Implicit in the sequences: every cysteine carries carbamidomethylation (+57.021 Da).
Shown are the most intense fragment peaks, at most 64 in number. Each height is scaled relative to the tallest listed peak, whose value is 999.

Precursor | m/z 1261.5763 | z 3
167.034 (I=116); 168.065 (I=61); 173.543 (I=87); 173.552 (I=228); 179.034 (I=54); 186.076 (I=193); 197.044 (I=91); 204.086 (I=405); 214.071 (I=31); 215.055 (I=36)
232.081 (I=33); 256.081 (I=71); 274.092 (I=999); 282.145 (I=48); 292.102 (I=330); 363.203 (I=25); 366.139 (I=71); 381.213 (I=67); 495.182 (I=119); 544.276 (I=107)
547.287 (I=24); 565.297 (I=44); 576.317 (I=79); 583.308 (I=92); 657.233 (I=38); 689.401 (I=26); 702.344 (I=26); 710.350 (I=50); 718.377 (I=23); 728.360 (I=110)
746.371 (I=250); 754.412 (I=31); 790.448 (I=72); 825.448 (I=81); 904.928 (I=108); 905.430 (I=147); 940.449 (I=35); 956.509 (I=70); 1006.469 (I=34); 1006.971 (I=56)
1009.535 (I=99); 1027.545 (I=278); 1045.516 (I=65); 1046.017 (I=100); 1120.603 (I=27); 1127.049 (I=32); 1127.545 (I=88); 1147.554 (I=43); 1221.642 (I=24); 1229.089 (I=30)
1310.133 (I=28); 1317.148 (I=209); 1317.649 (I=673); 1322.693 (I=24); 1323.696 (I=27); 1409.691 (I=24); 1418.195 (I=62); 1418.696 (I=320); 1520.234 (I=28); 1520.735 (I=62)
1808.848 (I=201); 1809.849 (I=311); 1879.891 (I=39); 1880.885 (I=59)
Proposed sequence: TTPPSVYPLAPGCGDTTGSSVTLGCLVK plus O-linked sugar of composition HexNAc1Hex1NeuAc2 (+947.323 Da), site not determined
How sure: very likely
Peak labels: [(576.317, "y5"), (689.401, "y6"), (790.448, "y7"), (1120.603, "y11"), (1221.642, "y12"), (1322.693, "y13"), (1808.848, "y18"), (904.928, "y18^2+"), (1879.891, "y19"), (940.449, "y19^2+"), (1045.516, "y21^2+"), (1127.049, "y22^2+"), (1317.148, "y26^2+"), (583.308, "b6"), (746.371, "b7"), (956.509, "b9"), (1027.545, "b10"), (282.145, "b3-H2O"), (565.297, "b6-H2O"), (728.360, "b7-H2O"), (1009.535, "b10-H2O"), (718.377, "a7"), (168.065, "HexNAc-2H2O oxonium"), (186.076, "HexNAc-H2O oxonium"), (204.086, "HexNAc oxonium"), (274.092, "NeuAc-H2O oxonium"), (292.102, "NeuAc oxonium"), (366.139, "HexHexNAc oxonium"), (657.233, "HexHexNAcNeuAc oxonium"), (1418.195, "Y0^2+"), (381.213, "PPSV internal"), (544.276, "PPSVY internal"), (905.430, "y18^2+ isotope"), (1046.017, "y21^2+ isotope"), (1323.696, "y13 isotope"), (1809.849, "y18 isotope"), (1880.885, "y19 isotope")]

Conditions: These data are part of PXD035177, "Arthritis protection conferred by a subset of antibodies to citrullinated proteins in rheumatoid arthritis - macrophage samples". The sample derives from Mus musculus. Sample conditions: material: macrophage protein extract; treatment: LPS stimulation overnight; dose: 500 ng/ml LPS; extract: immunoprecipitation with biotinylated monoclonal antibody. Enzyme: trypsin. Instrument = Orbitrap Fusion Lumos; fragmentation = HCD.